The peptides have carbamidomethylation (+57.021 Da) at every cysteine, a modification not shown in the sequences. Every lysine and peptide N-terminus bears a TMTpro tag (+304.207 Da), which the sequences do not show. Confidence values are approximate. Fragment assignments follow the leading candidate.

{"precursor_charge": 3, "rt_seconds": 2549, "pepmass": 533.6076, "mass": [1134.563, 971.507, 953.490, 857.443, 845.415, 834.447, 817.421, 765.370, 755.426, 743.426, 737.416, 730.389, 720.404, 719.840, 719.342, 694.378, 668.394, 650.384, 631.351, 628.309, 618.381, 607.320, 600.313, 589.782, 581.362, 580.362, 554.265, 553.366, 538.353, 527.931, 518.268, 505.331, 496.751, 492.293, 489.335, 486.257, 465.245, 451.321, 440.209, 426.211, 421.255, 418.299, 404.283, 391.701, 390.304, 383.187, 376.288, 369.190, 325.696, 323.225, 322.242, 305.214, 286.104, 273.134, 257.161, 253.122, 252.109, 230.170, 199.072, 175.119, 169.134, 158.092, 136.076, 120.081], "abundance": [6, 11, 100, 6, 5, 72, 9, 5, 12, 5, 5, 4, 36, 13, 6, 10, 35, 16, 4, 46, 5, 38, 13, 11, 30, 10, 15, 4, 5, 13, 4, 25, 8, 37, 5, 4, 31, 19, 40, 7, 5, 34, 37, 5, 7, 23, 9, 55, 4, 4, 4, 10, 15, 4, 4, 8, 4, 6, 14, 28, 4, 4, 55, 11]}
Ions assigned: 120.081 (imm F), 136.076 (imm Y), 158.092 (y1-NH3), 175.119 (y1), 252.109 (int. HN), 257.161 (y2-NH3), 305.214 (cleaved tag), 383.187 (b3^2), 421.255 (y3), 440.209 (b4^2), 465.245 (b1), 486.257 (y8^2), 492.293 (y4), 496.751 (b5^2), 527.931 (precursor-NH3^3), 554.265 (b6^2), 589.782 (b7^2), 600.313 (a2), 607.320 (y5), 628.309 (b2), 720.404 (y6), 765.370 (b3), 817.421 (y7-NH3), 834.447 (y7), 953.490 (y8-H2O), 971.507 (y8), 1134.563 (y9)
Proposed sequence: CYHNLDAFVR
P(correct): 0.99
Mods: only the fixed ones
Elemental formula: C65[13C]7H108N18[15N]2O19S
Error: +0.9 ppm
Intensity explained: 59%
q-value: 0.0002
Protein's organism: Mus musculus
Neutral mass: 1597.801 Da
Residues the ladder does not order: F8-V9

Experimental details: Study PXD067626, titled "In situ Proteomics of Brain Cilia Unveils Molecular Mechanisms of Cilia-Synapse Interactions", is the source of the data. Sample source (organism): Mus musculus. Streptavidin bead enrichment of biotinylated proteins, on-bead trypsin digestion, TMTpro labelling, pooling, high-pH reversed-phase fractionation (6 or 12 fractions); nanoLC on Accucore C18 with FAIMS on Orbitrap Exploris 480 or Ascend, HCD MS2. Conditions of this sample: extract: streptavidin-enriched biotinylated proteins; fraction: fraction 6. Protease: trypsin. Which fragmentation method? HCD.